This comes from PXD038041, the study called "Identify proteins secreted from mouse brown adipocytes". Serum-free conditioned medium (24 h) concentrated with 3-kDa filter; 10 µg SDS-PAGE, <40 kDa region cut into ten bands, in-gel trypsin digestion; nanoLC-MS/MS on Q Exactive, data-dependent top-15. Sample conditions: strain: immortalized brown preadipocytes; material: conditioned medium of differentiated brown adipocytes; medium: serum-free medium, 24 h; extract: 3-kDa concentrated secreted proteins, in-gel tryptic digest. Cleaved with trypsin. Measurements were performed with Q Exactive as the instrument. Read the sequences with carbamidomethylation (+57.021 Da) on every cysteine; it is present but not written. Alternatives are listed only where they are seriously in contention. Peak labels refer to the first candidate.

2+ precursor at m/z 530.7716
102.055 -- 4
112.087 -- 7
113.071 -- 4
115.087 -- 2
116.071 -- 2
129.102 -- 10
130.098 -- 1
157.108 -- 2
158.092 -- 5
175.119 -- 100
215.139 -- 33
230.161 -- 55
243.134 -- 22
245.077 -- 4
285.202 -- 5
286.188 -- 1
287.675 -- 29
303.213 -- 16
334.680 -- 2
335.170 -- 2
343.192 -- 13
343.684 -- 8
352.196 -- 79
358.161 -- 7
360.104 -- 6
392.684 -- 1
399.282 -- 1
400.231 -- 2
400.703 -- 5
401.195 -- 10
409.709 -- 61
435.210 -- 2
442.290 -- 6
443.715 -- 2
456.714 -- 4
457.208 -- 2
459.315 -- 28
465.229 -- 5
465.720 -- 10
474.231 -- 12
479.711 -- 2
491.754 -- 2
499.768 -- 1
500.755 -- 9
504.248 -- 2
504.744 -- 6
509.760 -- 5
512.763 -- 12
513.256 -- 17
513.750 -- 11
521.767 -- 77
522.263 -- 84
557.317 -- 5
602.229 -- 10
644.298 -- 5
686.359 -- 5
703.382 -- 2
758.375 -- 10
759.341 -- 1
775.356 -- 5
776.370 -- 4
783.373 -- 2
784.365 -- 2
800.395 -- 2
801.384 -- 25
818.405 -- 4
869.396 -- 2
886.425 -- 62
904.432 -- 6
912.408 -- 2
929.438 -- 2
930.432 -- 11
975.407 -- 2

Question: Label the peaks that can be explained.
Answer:
y1 +R	175.12
y2 +K	303.21
y3 +R	459.32
y4(2+) +D	287.68
y5 +E	703.38
y5(2+)	352.20
y6 +D	818.41
y6(2+)	409.71
y7(2+) +E	474.23
b2 +LE	243.13
b3 +D	358.16
b5 +ED	602.23
b7 +RK	886.43
b7(2+)	443.72
y1-H2O	157.11
y1-NH3	158.09
y2-H2O	285.20
y2-NH3	286.19
y3-NH3	442.29
y4-NH3	557.32
y5-NH3	686.36
y5-H2O(2+)	343.19
y5-NH3(2+)	343.68
y6-H2O	800.40
y6-NH3	801.38
y6-H2O(2+)	400.70
y6-NH3(2+)	401.20
y7-H2O	929.44
y7-NH3	930.43
y7-H2O(2+)	465.23
y7-NH3(2+)	465.72
b7-NH3	869.40
a2	215.14
precursor-H2O(2+)	521.77
precursor-NH3(2+)	522.26
internal-ED	245.08
internal-DED	360.10
internal-DRK	400.23
immonium E	102.06
immonium R-NH3	112.09

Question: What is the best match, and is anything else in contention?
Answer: LEDEDRKR
Estimated probability: 0.99
Lower-ranked matches: none in contention